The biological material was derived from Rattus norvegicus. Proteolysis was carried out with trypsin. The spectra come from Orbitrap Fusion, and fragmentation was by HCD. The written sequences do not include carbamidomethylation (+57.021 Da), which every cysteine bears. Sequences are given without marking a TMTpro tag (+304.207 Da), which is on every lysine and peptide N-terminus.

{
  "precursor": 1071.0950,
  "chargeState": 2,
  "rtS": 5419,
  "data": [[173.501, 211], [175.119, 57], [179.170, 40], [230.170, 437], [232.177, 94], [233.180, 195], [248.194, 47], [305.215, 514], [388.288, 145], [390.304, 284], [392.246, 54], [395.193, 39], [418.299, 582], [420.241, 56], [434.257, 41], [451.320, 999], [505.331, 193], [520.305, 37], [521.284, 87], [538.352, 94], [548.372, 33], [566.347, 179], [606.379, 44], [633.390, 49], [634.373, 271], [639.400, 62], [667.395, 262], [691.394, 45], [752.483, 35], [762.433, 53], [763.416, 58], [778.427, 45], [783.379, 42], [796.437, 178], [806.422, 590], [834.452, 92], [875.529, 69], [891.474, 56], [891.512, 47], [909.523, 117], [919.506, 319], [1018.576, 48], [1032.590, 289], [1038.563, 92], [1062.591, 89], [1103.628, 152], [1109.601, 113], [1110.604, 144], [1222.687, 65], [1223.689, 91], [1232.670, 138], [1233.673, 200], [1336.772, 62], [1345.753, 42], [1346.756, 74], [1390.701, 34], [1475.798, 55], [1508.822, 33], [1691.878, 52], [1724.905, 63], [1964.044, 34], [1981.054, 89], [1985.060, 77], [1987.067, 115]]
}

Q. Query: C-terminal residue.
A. Lysine (K)

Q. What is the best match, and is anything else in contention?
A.
1. LSEGDLLAEIETDK (99%)

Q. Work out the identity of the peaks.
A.
ion	m/z
y_1	451.320
y_2	566.347
y_3	667.395
y_4	796.437
y_5	909.523
y_6	1038.563
y_7	1109.601
y_8	1222.687
b_1	418.299
b_2	505.331
b_3	634.373
b_4	691.394
b_5	806.422
b_6	919.506
b_7	1032.590
b_8	1103.628
b_9	1232.670
b_10	1345.753
y_4-H2O	778.427
y_5-H2O	891.512
a_1	390.304
a_3	606.379
precursor-NH3²⁺	1062.591
intact tag	305.215
y_7 13C	1110.604
y_8 13C	1223.689
b_9 13C	1233.673
Probable co-eluting peptide: SAGLEEIEQELTSK (2+, m/z 1071.59): b_3 520.305, y_2 538.352, b_4 633.390, y_3 639.400, y_4 752.483, b_5 762.433, b_6 891.474, b_10 1390.701, b_13 1691.878